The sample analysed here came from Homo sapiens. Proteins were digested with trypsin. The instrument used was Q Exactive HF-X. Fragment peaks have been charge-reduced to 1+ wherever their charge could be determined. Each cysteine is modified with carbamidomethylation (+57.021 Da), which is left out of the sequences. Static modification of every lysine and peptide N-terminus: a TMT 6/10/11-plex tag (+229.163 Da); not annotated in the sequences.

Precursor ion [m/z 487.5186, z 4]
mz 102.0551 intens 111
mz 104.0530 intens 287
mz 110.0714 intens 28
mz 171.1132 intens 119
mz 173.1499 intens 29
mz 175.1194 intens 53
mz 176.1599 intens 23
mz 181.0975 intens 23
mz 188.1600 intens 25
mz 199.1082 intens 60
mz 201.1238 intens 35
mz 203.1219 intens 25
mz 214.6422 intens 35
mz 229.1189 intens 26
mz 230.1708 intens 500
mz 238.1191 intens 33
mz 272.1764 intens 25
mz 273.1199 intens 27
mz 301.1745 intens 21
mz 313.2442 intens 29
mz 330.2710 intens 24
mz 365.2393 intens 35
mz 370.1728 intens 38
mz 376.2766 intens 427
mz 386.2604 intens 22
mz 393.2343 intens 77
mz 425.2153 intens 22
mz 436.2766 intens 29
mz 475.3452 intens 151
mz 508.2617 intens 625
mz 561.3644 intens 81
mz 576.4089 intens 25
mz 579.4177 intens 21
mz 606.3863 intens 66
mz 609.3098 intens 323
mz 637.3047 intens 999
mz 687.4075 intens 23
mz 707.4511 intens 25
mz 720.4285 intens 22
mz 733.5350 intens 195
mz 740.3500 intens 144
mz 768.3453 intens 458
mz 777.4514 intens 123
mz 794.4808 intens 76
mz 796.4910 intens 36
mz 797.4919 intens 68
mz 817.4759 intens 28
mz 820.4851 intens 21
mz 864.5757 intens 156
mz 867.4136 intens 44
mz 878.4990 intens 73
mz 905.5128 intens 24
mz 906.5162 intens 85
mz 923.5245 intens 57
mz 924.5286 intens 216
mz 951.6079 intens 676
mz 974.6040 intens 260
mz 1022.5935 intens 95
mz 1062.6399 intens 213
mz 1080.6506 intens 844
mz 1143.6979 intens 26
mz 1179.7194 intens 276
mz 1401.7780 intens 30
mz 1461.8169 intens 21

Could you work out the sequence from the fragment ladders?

The precursor ion at m/z 487.5186 carries charge 4+, so its neutral mass is 1946.045 Da.

For the y series, read from the C-terminus and start from water plus a proton (19.018):
y1 376.2766: +357.2588 = K(+229.16)
y2 733.5350: +357.2584 = K(+229.16)
y3 864.5757: +131.0407 = M
y4 951.6079: +87.0322 = S
y5 1080.6506: +129.0427 = E
y6 1179.7194: +99.0688 = V
Difference between MH+ and the last y ion: 767.33 = an unread stretch

b series, N-terminal end first, starting from the mass of a proton (1.007):
b1 393.2343: +392.2270 = Y with the terminal +229.16
b2 508.2617: +115.0274 = D
b3 637.3047: +129.0430 = E
b4 768.3453: +131.0406 = M
b5 867.4136: +99.0683 = V

Calculated mass 1946.046 Da; matched peptide YDEMVESMKK.

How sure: 99%
Fragment matches: 102.0551 (E immonium) | 104.0530 (M immonium) | 201.1238 (internal VE-CO) | 229.1189 (internal VE) | 230.1708 (intact tag) | 365.2393 (a1) | 376.2766 (y1) | 393.2343 (b1) | 508.2617 (b2) | 609.3098 (a3) | 637.3047 (b3) | 733.5350 (y2) | 740.3500 (a4) | 768.3453 (b4) | 864.5757 (y3) | 867.4136 (b5) | 951.6079 (y4) | 1062.6399 (y5-H2O) | 1080.6506 (y5) | 1179.7194 (y6)